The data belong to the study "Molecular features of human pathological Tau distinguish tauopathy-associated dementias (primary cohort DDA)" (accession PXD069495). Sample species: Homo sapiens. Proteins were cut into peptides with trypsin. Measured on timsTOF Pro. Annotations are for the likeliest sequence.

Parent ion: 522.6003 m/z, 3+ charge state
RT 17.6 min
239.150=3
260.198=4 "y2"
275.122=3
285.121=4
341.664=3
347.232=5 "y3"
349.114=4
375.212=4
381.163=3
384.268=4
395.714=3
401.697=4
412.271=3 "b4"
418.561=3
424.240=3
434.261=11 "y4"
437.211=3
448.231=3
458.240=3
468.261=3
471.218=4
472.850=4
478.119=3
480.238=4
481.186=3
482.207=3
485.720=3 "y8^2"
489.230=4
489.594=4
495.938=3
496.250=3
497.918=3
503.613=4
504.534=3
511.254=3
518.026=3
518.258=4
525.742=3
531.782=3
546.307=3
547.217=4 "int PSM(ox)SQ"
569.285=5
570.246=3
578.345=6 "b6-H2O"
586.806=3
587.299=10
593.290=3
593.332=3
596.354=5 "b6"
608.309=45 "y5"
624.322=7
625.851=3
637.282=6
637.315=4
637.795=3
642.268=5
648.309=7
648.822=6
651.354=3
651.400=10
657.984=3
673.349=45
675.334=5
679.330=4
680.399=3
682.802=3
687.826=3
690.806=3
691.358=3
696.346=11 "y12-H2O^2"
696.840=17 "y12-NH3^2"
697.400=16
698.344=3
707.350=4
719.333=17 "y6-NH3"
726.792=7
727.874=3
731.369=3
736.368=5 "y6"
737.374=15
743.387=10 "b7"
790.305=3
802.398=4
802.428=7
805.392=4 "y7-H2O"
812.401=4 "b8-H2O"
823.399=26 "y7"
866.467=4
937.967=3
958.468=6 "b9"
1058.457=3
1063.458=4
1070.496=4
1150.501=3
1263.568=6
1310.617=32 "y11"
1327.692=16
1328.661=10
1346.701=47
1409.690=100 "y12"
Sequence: GVVRPSM(ox)SQC(pam)SSLK [secure, 99%]
PTMs: oxidation on M7 and propionamide on C10
Formula: C63H112N20O22S2
Precursor error: +5.7 ppm
Explained intensity: 43%
Protein match: IQ motif and SEC7 domain-containing protein 1 (IQSEC1, Q6DN90)
Location: 881-894
Order not fixed by the main ion series: G1-V2, P5-S6, L13-K14